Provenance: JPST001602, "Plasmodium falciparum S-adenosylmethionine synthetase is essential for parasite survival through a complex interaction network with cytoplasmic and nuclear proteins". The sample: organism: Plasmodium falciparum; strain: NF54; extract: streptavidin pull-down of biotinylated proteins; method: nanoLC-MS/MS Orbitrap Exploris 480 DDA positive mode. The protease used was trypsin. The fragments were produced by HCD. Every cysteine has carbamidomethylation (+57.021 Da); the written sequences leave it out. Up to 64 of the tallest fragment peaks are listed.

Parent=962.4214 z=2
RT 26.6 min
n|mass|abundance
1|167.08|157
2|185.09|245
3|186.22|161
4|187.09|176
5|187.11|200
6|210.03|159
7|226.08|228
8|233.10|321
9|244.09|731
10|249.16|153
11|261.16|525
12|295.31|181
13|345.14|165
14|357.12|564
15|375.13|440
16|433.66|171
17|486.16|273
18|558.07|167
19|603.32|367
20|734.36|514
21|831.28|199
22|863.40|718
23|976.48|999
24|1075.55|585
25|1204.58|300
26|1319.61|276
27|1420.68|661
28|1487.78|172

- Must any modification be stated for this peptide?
  No, there is none to report.

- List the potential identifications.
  {"EMNETDEVIEMNEVNK": 0.95}

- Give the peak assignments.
  y8 = 976.48, int NE = 244.09, y7 = 863.40, y12 = 1420.68, y9 = 1075.55, b3-H2O = 357.12, y2 = 261.16, y6 = 734.36, b3 = 375.13, y5 = 603.32, a2 = 233.10, y10 = 1204.58, y11 = 1319.61, b4-H2O = 486.16, int NE-H2O = 226.08, b7-H2O = 831.28, int NET = 345.14

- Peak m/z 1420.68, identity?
  m/z 1420.68 is assigned as y12, that is, the last 12 residues (TDEVIEMNEVNK), charge 1+.

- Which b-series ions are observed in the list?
  b3.